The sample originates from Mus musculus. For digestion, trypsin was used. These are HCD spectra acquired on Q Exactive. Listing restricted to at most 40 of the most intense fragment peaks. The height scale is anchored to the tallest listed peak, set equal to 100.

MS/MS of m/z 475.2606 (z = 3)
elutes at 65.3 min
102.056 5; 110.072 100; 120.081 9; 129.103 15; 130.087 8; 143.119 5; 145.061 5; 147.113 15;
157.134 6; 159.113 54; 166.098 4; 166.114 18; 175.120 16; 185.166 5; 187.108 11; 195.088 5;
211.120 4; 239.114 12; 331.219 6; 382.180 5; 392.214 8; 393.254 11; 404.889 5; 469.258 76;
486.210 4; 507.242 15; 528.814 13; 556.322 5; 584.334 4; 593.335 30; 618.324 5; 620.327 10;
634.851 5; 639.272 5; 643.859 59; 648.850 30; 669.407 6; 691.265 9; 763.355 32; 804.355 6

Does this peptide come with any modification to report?
Nope.

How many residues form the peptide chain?
Residues: 12.

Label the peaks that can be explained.
Imm-E (102.056) | Imm-H (110.072) | y2++ (166.114) | y1 (175.120) | a2 (211.120) | b2 (239.114) | y2 (331.219) | y6++ (393.254) | precursor-H2O+++ (469.258) | y9++ (528.814) | y4-NH3 (556.322) | y10-H2O++ (584.334) | y10++ (593.335) | y11-H2O++ (634.851) | b6 (639.272) | y11++ (643.859) | y5-NH3 (669.407)

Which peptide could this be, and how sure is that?
1. HTEAAEVLLERR (almost certain, 99%)

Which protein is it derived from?
3-hydroxyisobutyryl-CoA hydrolase, mitochondrial (Hibch, Q8QZS1), residues 31 to 42.

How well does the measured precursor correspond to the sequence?
Since the calculated m/z is 475.2599, the error works out to +1.4 ppm.